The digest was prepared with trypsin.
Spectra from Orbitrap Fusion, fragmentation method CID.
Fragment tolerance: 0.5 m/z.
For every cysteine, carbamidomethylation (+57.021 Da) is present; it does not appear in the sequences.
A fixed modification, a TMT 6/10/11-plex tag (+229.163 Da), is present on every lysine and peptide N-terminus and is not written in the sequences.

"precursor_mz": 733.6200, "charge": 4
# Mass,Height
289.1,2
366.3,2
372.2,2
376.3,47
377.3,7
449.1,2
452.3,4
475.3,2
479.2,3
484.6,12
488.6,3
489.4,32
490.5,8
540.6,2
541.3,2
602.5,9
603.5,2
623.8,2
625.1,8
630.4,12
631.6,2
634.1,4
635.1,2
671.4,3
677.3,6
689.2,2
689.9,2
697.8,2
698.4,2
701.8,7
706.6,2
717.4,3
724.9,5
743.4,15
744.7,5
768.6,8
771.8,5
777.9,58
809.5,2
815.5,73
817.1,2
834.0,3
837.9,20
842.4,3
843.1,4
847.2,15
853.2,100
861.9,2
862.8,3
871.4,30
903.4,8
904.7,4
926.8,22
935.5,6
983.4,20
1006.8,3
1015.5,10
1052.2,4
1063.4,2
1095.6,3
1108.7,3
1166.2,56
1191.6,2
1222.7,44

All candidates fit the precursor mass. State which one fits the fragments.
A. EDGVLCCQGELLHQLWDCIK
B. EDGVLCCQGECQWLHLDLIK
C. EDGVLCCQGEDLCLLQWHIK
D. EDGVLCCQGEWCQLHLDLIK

B; EDGVLCCQGECQWLHLDLIK.

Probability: 99%
Identified fragments: 376.3 (y1+), 377.3 (y1+ 13C), 484.6 (y6++), 489.4 (y2+), 490.5 (y2+ 13C), 602.5 (y3+), 603.5 (y3+ 13C), 630.4 (b4+), 631.6 (b4+ 13C), 634.1 (y8++), 717.4 (y4+), 743.4 (b5+), 777.9 (y10++), 871.4 (y12++), 903.4 (b6+), 926.8 (b13++ or y13-NH3++), 1015.5 (y14++), 1063.4 (b7+), 1191.6 (b8+)